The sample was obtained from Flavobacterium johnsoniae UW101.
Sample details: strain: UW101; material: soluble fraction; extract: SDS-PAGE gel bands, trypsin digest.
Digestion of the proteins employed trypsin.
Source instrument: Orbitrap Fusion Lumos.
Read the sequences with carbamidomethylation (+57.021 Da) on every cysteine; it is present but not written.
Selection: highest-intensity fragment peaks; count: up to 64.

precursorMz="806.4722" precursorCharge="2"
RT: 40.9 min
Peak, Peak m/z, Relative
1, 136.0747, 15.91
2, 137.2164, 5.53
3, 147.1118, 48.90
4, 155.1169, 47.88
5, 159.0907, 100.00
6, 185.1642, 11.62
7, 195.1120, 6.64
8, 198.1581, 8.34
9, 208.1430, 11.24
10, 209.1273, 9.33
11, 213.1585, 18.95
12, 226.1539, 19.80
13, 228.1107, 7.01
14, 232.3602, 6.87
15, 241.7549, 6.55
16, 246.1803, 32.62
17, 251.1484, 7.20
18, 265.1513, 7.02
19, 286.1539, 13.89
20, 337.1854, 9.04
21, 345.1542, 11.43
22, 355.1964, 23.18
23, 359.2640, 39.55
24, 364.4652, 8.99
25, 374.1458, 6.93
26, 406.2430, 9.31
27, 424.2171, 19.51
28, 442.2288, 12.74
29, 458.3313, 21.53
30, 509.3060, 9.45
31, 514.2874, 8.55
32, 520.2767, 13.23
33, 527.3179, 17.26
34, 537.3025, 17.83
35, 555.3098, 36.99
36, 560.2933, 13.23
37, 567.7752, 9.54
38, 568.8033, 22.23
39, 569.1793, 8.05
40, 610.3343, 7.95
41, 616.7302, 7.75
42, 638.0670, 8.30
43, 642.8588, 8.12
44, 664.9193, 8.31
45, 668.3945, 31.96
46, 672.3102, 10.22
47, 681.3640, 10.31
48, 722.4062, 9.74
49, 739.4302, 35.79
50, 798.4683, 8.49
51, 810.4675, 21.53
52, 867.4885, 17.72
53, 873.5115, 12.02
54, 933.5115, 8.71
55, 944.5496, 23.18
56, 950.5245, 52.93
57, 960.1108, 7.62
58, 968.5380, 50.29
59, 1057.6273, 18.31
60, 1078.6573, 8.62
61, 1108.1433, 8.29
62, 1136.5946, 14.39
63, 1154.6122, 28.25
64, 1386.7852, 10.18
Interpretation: (+26)-KAESLIAAGTWVLVK
Match confidence: 0.90
Mods: an acetaldehyde adduct on the N-terminus
Intensity explained: 78%
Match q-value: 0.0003
Source protein: Protein translocase subunit SecA (secA, A5F9W6)
Location: 1100-1114
Order not fixed by the main ion series: none
Assigned peaks:
W immonium: 159.0907
b10-H2O: 950.5245
b10: 968.5380
y1: 147.1118
b1: 155.1169
y3: 359.2640
b5: 555.3098
b7: 739.4302
y2: 246.1803
b6: 668.3945
b11: 1154.6122
b3: 355.1964
y9: 944.5496
b11-H2O++: 568.8033
y4: 458.3313
b8: 810.4675
b2: 226.1539
b4-H2O: 424.2171
int. VL: 213.1585
y10: 1057.6273
b5-H2O: 537.3025
b9: 867.4885
a5: 527.3179
b11-H2O: 1136.5946
int. WV: 286.1539
b4: 442.2288
y8: 873.5115
int. VL-CO: 185.1642
int. GTW: 345.1542
b2-H2O: 208.1430
y13: 1386.7852
b7-NH3: 722.4062
b2-NH3: 209.1273
b3-H2O: 337.1854
a2: 198.1581